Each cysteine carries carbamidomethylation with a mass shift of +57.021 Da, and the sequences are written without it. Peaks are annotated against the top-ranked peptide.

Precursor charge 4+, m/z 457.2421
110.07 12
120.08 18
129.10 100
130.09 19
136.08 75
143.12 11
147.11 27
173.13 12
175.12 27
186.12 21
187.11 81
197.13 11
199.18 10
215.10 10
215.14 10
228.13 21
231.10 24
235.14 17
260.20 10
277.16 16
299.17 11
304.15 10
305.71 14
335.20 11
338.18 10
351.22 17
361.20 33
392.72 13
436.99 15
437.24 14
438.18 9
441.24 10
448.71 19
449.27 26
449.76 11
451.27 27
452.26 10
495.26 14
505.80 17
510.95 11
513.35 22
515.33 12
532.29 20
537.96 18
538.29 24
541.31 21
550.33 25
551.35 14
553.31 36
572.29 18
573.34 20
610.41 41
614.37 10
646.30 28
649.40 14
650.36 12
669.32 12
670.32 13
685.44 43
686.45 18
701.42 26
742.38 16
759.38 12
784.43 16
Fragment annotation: y1+ 147.11 | y2+ 260.20 | y5+ 541.31 | y6++ 335.20 | y7+ 784.43 | y7++ 392.72 | y9++ 505.80 | y13++ 742.38 | y13+++ 495.26 | y14+++ 537.96 | b2+ 215.10 | b6+ 669.32 | y1-H2O+ 129.10 | y1-NH3+ 130.09 | a2+ 187.11 | precursor-CH4SO++++ 441.24 | imm(H) 110.07 | y14+++ 13C 538.29
Proposed peptides:
* DVKPDNM[Oxidation]LLDKSGHLK, probability 0.99
Intensity explained: 33%; Bonds covered: 9 of 15; Protein: Rho-associated protein kinase 1 (ROCK1, Q13464); Taxon: Homo sapiens; Observed mass: 1824.939 Da

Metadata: Sample source (organism): Homo sapiens. Sample details: material: cultured breast cancer cells. The enzyme used for digestion was trypsin. Note that fragmentation was by HCD.